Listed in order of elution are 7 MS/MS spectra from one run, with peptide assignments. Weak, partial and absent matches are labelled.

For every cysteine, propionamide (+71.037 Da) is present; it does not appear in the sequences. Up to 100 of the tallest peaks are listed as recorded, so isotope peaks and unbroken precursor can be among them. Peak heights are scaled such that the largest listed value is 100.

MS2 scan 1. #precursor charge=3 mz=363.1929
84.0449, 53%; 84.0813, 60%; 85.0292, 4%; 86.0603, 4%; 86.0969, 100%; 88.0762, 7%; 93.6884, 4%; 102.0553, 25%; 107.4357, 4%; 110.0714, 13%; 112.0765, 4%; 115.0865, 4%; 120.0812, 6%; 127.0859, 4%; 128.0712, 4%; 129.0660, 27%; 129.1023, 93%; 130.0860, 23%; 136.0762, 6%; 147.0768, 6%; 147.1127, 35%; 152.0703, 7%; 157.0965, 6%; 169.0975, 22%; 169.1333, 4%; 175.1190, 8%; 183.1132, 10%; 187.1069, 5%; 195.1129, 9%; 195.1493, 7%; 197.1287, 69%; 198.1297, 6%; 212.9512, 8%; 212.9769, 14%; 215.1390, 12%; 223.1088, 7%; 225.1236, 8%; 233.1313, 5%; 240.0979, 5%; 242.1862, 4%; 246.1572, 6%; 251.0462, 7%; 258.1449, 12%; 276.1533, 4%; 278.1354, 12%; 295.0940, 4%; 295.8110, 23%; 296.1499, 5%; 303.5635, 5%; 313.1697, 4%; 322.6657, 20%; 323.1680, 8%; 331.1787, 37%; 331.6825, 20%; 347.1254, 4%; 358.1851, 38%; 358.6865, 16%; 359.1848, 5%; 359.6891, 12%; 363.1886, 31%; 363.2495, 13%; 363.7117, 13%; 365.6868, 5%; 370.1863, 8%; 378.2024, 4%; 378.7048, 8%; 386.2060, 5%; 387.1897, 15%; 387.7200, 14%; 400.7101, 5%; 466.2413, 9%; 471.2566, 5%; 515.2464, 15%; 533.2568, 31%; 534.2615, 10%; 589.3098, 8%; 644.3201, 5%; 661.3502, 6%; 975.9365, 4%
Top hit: no reliable match
Observed mass: 1086.557 Da

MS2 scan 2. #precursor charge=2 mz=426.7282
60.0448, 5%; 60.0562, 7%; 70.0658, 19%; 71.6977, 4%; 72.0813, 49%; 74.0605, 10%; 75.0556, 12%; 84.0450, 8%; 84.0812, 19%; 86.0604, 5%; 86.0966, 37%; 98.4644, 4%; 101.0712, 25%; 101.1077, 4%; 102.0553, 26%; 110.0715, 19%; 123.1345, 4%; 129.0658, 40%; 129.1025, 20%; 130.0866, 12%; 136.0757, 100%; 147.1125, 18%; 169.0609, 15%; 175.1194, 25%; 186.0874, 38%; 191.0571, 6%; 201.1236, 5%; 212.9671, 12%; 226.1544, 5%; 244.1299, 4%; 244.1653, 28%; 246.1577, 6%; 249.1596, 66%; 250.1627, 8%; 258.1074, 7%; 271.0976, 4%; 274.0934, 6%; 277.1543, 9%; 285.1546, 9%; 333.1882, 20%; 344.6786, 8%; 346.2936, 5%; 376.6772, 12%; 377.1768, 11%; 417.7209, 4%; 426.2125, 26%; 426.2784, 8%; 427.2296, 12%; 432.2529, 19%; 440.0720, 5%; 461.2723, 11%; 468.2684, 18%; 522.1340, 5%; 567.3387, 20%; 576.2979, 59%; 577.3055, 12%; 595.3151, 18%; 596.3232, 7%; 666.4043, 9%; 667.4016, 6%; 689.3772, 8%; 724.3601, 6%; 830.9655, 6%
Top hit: YLGSTSPK (85%)
Calculated monoisotopic mass: 851.4389 Da
Precursor error: +3.5 ppm
Observed mass: 851.442 Da
Order taken from the database: G3-S6
Fragment ions:
60.0448  imm(S)
70.0658  imm(P)
74.0605  imm(T)
84.0812  imm(K-NH3)
86.0966  imm(L/I)
101.1077  imm(K)
129.1025  y1-H2O
130.0866  y1-NH3
136.0757  imm(Y)
147.1125  y1
226.1544  y2-H2O
244.1653  y2
249.1596  a2
250.1627  a2 isotope
277.1543  b2
417.7209  parent-H2O^2+
576.2979  y6
577.3055  y6 isotope
689.3772  y7

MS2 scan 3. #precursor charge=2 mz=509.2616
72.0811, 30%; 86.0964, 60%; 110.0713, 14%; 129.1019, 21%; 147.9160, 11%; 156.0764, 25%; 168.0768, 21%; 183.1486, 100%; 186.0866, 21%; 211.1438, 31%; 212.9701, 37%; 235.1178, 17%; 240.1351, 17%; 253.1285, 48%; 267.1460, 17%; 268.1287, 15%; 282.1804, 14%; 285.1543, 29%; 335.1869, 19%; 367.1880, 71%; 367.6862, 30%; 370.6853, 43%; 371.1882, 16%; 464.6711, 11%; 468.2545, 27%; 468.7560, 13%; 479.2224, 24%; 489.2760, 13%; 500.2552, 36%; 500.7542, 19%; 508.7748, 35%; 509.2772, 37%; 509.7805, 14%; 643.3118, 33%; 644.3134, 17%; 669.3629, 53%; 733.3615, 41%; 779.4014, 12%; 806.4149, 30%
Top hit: QGVPM(+15.99)NSLR (50%)
Observed mass: 1016.509 Da
Fragment ions:
72.0811  imm(V)
86.0964  imm(L/I)
168.0768  b2-H2O
186.0866  b2
267.1460  b3-H2O
268.1287  b3-NH3
285.1543  b3
335.1869  y6-CH4SO^2+
367.1880  y6^2+
367.6862  y6^2+ isotope
489.2760  y4
500.2552  parent-H2O^2+
500.7542  parent-H2O^2+ isotope
669.3629  y6-CH4SO
733.3615  y6
779.4014  b8-CH4SO

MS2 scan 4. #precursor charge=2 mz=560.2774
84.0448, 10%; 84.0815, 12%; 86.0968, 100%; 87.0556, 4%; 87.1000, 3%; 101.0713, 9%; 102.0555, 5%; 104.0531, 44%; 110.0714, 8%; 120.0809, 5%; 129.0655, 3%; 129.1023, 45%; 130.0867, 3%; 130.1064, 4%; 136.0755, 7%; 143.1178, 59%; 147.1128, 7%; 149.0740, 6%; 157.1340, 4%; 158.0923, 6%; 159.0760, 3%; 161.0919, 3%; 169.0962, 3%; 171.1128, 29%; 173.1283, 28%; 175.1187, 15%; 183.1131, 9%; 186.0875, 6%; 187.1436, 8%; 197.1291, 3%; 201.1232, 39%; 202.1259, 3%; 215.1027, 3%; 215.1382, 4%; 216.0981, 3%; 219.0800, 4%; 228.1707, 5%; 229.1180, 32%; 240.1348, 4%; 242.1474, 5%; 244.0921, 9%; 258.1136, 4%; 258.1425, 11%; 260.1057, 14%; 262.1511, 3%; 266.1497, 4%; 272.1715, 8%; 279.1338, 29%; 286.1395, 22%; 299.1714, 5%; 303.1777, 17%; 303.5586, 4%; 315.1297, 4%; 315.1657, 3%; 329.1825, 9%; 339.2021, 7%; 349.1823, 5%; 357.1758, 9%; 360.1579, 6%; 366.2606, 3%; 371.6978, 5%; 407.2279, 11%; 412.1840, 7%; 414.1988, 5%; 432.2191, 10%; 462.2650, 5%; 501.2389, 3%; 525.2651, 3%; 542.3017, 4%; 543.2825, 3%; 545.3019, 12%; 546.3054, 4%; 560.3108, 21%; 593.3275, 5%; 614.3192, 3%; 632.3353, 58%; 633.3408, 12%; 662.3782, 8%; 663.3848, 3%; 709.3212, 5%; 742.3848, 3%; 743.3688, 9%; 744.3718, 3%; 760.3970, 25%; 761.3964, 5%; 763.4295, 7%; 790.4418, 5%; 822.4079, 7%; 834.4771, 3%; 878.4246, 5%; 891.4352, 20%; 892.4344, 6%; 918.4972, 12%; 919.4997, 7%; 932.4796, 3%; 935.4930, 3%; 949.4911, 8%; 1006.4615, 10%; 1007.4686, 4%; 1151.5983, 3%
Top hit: LDMQSLEQR (99%)
Calculated monoisotopic mass: 1118.5390 Da
Precursor error: +1.1 ppm
Observed mass: 1118.540 Da
Order taken from the database: none
Fragment ions:
84.0448  imm(E-H2O)
86.0968  imm(L/I)
87.1000  imm(L/I) isotope
101.0713  imm(Q)
102.0555  imm(E)
104.0531  imm(M)
158.0923  y1-NH3
175.1187  y1
201.1232  a2
202.1259  a2 isotope
216.0981  int(QS)
229.1180  b2
260.1057  int(MQ)
303.1777  y2
329.1825  int(QSL)
360.1579  b3
371.6978  y6-H2O^2+
432.2191  y3
545.3019  y4
546.3054  y4 isotope
614.3192  y5-H2O
632.3353  y5
633.3408  y5 isotope
742.3848  y6-H2O
743.3688  y6-NH3
744.3718  y6-NH3 isotope
760.3970  y6
761.3964  y6 isotope
891.4352  y7
892.4344  y7 isotope
1006.4615  y8
1007.4686  y8 isotope

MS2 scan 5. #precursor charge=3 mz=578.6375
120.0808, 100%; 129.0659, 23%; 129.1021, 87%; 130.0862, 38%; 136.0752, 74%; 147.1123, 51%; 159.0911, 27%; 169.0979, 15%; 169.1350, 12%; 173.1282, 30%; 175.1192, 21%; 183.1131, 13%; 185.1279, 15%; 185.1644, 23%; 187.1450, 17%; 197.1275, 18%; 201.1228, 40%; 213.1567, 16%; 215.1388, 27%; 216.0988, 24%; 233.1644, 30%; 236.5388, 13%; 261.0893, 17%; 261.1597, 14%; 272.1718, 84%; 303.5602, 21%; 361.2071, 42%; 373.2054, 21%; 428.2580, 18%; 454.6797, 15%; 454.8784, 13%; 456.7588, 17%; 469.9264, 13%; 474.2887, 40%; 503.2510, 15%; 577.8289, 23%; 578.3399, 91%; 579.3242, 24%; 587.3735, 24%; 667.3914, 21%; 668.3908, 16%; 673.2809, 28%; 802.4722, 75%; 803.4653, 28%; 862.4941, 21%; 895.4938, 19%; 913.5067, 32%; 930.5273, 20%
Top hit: no reliable match
Observed mass: 1732.891 Da

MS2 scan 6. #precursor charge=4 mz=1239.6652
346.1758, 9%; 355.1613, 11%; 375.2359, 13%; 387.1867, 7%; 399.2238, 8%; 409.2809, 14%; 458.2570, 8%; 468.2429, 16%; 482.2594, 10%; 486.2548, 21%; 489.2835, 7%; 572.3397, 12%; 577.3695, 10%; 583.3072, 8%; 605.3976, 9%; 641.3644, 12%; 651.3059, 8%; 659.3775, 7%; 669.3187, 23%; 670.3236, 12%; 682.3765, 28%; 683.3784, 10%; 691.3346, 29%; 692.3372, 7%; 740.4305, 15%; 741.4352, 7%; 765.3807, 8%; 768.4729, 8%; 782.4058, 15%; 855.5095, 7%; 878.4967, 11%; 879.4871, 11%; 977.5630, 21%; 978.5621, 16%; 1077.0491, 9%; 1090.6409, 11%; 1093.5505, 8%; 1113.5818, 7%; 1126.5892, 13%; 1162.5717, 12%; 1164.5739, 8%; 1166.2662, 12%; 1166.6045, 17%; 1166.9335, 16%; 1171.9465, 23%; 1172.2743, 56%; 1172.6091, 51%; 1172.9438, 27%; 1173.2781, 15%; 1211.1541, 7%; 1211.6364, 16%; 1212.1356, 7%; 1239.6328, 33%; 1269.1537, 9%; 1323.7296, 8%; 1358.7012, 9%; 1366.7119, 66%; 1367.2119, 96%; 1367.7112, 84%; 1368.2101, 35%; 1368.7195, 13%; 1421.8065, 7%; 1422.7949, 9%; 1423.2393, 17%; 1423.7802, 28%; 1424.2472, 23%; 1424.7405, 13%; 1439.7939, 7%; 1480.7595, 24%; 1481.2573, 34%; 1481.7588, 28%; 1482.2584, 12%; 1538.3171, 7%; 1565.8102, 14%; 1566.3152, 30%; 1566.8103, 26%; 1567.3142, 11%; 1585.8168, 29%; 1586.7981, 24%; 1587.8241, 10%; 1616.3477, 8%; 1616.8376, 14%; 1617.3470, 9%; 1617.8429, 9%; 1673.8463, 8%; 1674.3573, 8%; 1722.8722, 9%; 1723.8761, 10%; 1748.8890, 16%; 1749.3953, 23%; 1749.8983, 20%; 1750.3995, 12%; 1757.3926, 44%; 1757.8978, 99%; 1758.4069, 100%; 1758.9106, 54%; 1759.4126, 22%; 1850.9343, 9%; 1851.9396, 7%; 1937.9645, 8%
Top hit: no peptide assigned
Observed mass: 4954.632 Da

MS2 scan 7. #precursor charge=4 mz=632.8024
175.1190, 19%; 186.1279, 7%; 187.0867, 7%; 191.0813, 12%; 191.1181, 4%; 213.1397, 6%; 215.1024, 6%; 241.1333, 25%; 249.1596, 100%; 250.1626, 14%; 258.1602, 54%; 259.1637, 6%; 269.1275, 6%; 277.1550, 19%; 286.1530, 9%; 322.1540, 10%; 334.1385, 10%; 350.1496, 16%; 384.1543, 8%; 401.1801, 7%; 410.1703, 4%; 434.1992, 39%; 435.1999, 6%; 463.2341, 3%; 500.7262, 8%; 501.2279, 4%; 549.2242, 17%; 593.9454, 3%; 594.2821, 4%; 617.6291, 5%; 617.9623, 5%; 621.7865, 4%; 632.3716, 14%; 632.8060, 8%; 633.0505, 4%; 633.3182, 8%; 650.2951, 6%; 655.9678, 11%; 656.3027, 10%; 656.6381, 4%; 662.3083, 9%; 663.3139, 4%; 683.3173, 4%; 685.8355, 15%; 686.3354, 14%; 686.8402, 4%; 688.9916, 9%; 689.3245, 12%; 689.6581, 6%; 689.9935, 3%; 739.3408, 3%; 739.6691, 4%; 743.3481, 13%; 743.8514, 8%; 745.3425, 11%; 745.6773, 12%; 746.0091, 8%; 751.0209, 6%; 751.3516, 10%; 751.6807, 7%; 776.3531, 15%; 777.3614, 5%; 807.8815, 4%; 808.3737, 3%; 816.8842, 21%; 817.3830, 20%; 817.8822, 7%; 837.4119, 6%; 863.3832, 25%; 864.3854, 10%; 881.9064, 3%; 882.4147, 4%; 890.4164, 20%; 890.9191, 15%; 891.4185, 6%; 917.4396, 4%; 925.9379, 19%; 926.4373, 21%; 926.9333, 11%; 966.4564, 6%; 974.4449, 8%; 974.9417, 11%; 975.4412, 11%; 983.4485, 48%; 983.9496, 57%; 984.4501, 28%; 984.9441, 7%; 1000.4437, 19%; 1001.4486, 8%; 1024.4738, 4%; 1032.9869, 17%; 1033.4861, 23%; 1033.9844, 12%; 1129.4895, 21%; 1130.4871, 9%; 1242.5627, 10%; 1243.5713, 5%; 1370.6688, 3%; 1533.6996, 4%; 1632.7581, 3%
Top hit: LYWVDAFFDKIEHSNLDGSDR at M+1 (90%)
Calculated monoisotopic mass: 2526.1816 Da
Observed mass: 2527.180 Da (M+1 peak)
Order taken from the database: L1-Y2, G18-D20
Fragment ions:
175.1190  y1
215.1024  int(VD)
249.1596  a2
250.1626  a2 isotope
258.1602  int(WV-CO)
259.1637  int(WV-CO) isotope
277.1550  b2
286.1530  int(WV)
322.1540  int(YW-CO)
334.1385  int(DAF)
350.1496  int(YW)
401.1801  int(WVD)
410.1703  int(FFD)
434.1992  y4
435.1999  y4 isotope
463.2341  b3
500.7262  y9^2+
501.2279  y9^2+ isotope
549.2242  y5
593.9454  y15^3+
594.2821  y15^3+ isotope
617.6291  y16^3+
617.9623  y16^3+ isotope
621.7865  y11^2+
655.9678  y17^3+
656.3027  y17^3+ isotope
656.6381  y17^3+ 2nd isotope
662.3083  y6
663.3139  y6 isotope
685.8355  y12^2+
686.3354  y12^2+ isotope
686.8402  y12^2+ 2nd isotope
688.9916  y18^3+
689.3245  y18^3+ isotope
689.6581  y18^3+ 2nd isotope
689.9935  y18^3+ 3rd isotope
743.3481  y13^2+
743.8514  y13^2+ isotope
751.0209  y19^3+
751.3516  y19^3+ isotope
751.6807  y19^3+ 2nd isotope
776.3531  y7
777.3614  y7 isotope
807.8815  y14-H2O^2+
816.8842  y14^2+
817.3830  y14^2+ isotope
817.8822  y14^2+ 2nd isotope
863.3832  y8
864.3854  y8 isotope
881.9064  y15-NH3^2+
882.4147  y15-NH3^2+ isotope
890.4164  y15^2+
890.9191  y15^2+ isotope
891.4185  y15^2+ 2nd isotope
925.9379  y16^2+
926.4373  y16^2+ isotope
926.9333  y16^2+ 2nd isotope
974.4449  y17-H2O^2+
974.9417  y17-NH3^2+
975.4412  y17-NH3^2+ isotope
983.4485  y17^2+
983.9496  y17^2+ isotope
984.4501  y17^2+ 2nd isotope
984.9441  y17^2+ 3rd isotope
1000.4437  y9
1001.4486  y9 isotope
1032.9869  y18^2+
1033.4861  y18^2+ isotope
1033.9844  y18^2+ 2nd isotope
1129.4895  y10
1130.4871  y10 isotope
1242.5627  y11
1243.5713  y11 isotope
1370.6688  y12
1632.7581  y14

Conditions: Sample: Bos taurus. Sample conditions: strain: German Holstein; material: kidney cortex and medulla; medium: total mixed ration, 15% crude protein. The protein sample was treated with trypsin for digestion. The spectra were recorded on Q Exactive HF.